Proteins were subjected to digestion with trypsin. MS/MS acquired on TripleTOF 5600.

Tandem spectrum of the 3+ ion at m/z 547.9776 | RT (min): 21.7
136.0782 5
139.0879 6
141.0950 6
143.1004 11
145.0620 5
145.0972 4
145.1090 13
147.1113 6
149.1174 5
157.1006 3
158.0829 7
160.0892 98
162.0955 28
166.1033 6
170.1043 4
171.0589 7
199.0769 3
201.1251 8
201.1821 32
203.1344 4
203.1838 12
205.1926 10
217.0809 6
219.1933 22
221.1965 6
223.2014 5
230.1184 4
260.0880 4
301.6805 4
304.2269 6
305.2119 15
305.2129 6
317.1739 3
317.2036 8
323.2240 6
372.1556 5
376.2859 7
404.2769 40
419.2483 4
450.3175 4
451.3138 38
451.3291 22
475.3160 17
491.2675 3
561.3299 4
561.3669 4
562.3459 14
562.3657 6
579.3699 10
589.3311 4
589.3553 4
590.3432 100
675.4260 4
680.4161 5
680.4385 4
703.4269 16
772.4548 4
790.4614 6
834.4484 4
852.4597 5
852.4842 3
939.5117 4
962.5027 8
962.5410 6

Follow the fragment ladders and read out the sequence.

Precursor at m/z 547.9776 and 3+, hence neutral mass 1640.911 Da.

We read the y series from the C-terminus, starting from water plus a proton (19.018):
y1 451.3138: +432.2960 = K(+304.21)
y2 579.3699: +128.0561 = Q
y3 680.4161: +101.0462 = T
y5 852.4842: +172.0681 = a gap consistent with A + T, or D + G
y6 939.5117: +87.0275 = S
Delta (MH+ - last y): 702.41 = a gap, left open

b series (read from the N-terminus; start 1.007, a proton):
b1 404.2769: +403.2696 = V with the terminal +304.21
b2 475.3160: +71.0391 = A
b3 590.3432: +115.0272 = D
b4 703.4269: +113.0837 = L/I
b5 790.4614: +87.0345 = S
b7 962.5027: +172.0413 = a gap consistent with D + G
What remains between the final b ion and the whole peptide (MH+, less water)? 661.40 = a gap, left open

Result: [iTRAQ8plex]-VADLS{172.0413}TQK[iTRAQ8plex], incomplete where a mass is shown. L stands for leucine or isoleucine, which have the same mass.

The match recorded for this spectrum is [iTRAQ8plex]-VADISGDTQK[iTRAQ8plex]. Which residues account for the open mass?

GD accounts for the 172.0413 gap (calc. 172.048).
Total: 1640.919 Da calculated, 1640.911 Da from the precursor.

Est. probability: 0.99
Annotation:
451.3138 y1 +K[iTRAQ8plex]
579.3699 y2 +Q
680.4161 y3 +T
852.4842 y5 +GD
939.5117 y6 +S
404.2769 b1 +[iTRAQ8plex]-V
475.3160 b2 +A
590.3432 b3 +D
703.4269 b4 +I
790.4614 b5 +S
962.5027 b7 +GD
561.3669 y2-H2O
834.4484 y5-H2O
772.4548 b5-H2O
376.2859 a1
562.3459 a3
260.0880 SGD internal
305.2119 cleaved tag